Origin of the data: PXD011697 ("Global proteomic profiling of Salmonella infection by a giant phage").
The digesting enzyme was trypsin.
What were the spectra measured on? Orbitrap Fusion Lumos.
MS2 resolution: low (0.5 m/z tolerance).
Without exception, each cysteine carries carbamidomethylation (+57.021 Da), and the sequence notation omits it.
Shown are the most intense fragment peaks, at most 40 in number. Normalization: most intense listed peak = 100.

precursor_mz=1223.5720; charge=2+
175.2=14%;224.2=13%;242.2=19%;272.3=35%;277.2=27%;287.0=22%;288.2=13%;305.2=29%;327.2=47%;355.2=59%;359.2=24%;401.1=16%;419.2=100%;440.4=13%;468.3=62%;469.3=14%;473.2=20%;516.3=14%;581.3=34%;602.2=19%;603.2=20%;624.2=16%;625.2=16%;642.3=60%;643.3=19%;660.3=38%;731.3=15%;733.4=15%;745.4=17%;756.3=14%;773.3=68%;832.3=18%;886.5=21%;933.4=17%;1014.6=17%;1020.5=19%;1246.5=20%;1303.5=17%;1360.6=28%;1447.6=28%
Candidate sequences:
1) (+42.01)-DFNPSGIILSGGPESTTEENSPR (0.90)
Modified residues: acetylation on the N-terminus; Error: -0.1 ppm; Explained intensity: 70%; Bond coverage: 20 of 22; Order taken from the database: D1-F2, P13-E14
Peak assignments:
mz,ion
175.2,y1
272.3,y2
359.2,y3
473.2,y4
602.2,y5
731.3,y6
832.3,y7
933.4,y8
1020.5,y9
1246.5,y11
624.2,y11^2
1303.5,y12
1360.6,y13
1447.6,y14
1014.6,y20^2
305.2,b2
419.2,b3
516.3,b4
603.2,b5
660.3,b6
773.3,b7
886.5,b8
287.0,b2-H2O
401.1,b3-H2O
642.3,b6-H2O
756.3,b7-NH3
277.2,a2
745.4,a7